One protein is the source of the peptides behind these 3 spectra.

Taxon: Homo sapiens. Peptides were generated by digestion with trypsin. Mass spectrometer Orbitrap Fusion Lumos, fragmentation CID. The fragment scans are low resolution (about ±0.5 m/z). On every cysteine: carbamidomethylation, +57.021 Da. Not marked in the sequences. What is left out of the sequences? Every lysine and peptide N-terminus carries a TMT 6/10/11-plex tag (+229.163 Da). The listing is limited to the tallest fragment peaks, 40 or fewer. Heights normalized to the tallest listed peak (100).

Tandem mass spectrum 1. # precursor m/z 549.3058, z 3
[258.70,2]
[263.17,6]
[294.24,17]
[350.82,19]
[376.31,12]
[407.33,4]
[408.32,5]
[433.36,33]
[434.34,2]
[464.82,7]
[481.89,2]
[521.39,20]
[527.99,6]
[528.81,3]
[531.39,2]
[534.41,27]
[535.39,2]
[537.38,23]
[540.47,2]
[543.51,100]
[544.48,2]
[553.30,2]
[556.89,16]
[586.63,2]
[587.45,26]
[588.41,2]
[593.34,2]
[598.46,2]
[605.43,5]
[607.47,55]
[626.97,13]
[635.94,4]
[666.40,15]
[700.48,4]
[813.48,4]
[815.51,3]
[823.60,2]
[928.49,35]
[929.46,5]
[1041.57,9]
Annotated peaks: 376.31 is y1, 433.36 is y2, 534.41 is y3, 605.43 is y4, 553.30 is b2, 666.40 is b3, 813.48 is b4, 928.49 is b5, 464.82 is b5^2, 1041.57 is b6, 521.39 is b6^2, 556.89 is b7^2, 607.47 is b8^2, 635.94 is b9^2, 587.45 is y4-H2O, 700.48 is y5-H2O, 350.82 is y5-H2O^2, 815.51 is y6-H2O, 408.32 is y6-H2O^2, 481.89 is y7-H2O^2, 626.97 is b9-H2O^2, 543.51 is p-H2O^3, 434.34 is y2 isotope, 588.41 is y4-H2O isotope, 929.46 is b5 isotope
Ranking:
1. YCIFDLATGK (almost certain, 99%)

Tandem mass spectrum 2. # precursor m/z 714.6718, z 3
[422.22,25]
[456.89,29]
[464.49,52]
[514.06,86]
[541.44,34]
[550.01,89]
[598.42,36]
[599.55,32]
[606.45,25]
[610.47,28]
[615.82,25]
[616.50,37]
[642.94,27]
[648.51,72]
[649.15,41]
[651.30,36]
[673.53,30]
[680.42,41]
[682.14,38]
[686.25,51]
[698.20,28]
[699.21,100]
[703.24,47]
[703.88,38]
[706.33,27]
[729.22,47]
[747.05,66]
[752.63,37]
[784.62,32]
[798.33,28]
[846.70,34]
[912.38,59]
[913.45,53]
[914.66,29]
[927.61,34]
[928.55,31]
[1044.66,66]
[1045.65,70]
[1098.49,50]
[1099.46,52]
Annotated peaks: 422.22 is y3, 651.30 is y5, 798.33 is y6, 912.38 is y7, 456.89 is y7^2, 1098.49 is y8, 550.01 is y8^2, 642.94 is y10^2, 598.42 is b4, 1044.66 is b8, 615.82 is b9^2
Ranking:
1. VGVLMESVWNM[+15.9949]NDSCR (almost certain, 99%)

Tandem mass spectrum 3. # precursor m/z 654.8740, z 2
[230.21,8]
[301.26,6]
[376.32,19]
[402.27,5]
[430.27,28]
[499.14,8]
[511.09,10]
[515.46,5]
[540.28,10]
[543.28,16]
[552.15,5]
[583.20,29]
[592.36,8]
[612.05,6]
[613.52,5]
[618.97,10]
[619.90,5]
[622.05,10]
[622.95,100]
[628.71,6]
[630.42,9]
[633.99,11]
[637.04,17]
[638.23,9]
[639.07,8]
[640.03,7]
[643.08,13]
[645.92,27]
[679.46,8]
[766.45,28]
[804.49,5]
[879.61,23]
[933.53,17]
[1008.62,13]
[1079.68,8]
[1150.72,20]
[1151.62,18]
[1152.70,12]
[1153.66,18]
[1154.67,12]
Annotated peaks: 376.32 is y1, 592.36 is y3, 679.46 is y4, 766.45 is y5, 879.61 is y6, 1008.62 is y7, 301.26 is b1, 430.27 is b2, 543.28 is b3, 630.42 is b4, 804.49 is b6, 933.53 is b7, 402.27 is a2, 515.46 is a3, 645.92 is p-H2O^2
Ranking:
1. AEISSSEK (almost certain, 99%)

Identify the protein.
E3 ubiquitin-protein ligase UBR5 (UBR5, O95071).